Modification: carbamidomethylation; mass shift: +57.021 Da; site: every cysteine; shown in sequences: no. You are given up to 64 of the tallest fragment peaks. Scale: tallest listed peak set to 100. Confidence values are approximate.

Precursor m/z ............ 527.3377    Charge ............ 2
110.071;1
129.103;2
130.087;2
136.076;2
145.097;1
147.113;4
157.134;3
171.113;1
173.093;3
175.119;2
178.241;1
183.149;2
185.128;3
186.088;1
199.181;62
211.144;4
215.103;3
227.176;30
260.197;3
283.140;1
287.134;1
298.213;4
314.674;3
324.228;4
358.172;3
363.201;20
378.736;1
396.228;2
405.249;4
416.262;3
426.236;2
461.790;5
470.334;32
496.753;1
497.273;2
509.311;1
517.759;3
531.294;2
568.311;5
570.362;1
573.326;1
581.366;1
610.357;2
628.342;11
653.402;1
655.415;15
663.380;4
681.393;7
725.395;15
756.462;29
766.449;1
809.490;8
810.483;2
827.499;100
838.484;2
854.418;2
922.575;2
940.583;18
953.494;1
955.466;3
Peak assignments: y1 at 147.113, y2 at 260.197, y4 at 470.334, y6 at 655.415, y7 at 756.462, y7(2+) at 378.736, y8 at 827.499, y9 at 940.583, b2 at 227.176, b3 at 298.213, b7 at 681.393, y1-18 at 129.103, y1-17 at 130.087, y5-17 at 581.366, y8-18 at 809.490, y8-18(2+) at 405.249, y9-18 at 922.575, y9-18(2+) at 461.790, b7-18 at 663.380, a2 at 199.181, a7 at 653.402, int(AT-28) at 145.097, int(LA-28) at 157.134, int(AT) at 173.093, int(PL-28) at 183.149, int(LA) at 185.128, int(GQ) at 186.088, int(PL) at 211.144, int(GQP) at 283.140, int(TGQ) at 287.134, int(PLI) at 324.228, int(ATGQ) at 358.172, int(GQPL) at 396.228
Proposed peptide: ILATGQPLIK (99%)
Mods: none; Elemental formula: C49H88N12O13; Mass error: +1.4 ppm; Explained intensity: 79%; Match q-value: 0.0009; Precursor neutral mass: 1052.661 Da; Order taken from the database: G5-Q6

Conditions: In terms of species, the sample is from Moorella thermoacetica ATCC 39073. Proteomics of the Moorella thermoacetica-CdS photosynthetic biohybrid system, aiming to clarify electron transport, CO2 fixation and energy production. Sample conditions: strain: ATCC 39073. For digestion, trypsin was used. Measured on Orbitrap Fusion Lumos (HCD).